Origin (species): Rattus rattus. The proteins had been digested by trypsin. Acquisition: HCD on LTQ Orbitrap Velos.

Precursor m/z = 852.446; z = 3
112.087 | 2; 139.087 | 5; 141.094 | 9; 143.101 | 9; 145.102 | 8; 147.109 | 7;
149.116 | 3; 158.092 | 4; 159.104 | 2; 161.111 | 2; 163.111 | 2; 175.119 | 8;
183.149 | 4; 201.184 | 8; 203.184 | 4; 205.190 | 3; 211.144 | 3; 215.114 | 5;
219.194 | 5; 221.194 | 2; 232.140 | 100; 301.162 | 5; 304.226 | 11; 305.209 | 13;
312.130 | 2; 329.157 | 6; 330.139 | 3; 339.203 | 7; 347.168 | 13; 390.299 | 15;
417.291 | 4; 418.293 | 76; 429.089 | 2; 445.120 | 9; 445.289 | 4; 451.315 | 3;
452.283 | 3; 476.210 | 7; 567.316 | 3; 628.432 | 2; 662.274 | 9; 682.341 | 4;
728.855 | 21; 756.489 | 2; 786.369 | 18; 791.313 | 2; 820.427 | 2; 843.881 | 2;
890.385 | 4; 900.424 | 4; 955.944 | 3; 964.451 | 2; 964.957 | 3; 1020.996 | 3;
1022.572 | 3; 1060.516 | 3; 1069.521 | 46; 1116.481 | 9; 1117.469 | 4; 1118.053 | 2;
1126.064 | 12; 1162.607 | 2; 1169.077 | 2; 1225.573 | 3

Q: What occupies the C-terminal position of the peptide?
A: Arginine, symbol R.

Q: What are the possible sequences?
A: (itraq8)-LPLQLDDAIRPEVEGEEDGR
Est. probability: 99%

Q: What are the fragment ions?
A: {"112.087": "imm R-NH3", "158.092": "y1-NH3", "175.119": "y1", "183.149": "PL-CO internal", "211.144": "PL internal", "215.114": "y2-NH3", "232.140": "y2", "305.209": "cleaved tag", "329.157": "y3-H2O", "330.139": "y3-NH3", "339.203": "PLQ internal", "347.168": "y3", "390.299": "a1", "418.293": "b1", "452.283": "PLQL internal", "476.210": "y4", "567.316": "PLQLD internal", "628.432": "b3", "662.274": "y6", "682.341": "PLQLDD internal", "728.855": "y13++", "756.489": "b4", "786.369": "y14++", "791.313": "y7", "843.881": "y15++", "890.385": "y8", "900.424": "y16++", "955.944": "y17-NH3++", "964.451": "y17++", "964.957": "y17++ M+1", "1020.996": "y18++", "1060.516": "y19-H2O++", "1069.521": "y19++", "1116.481": "y10", "1117.469": "y10 M+1", "1162.607": "b18++"}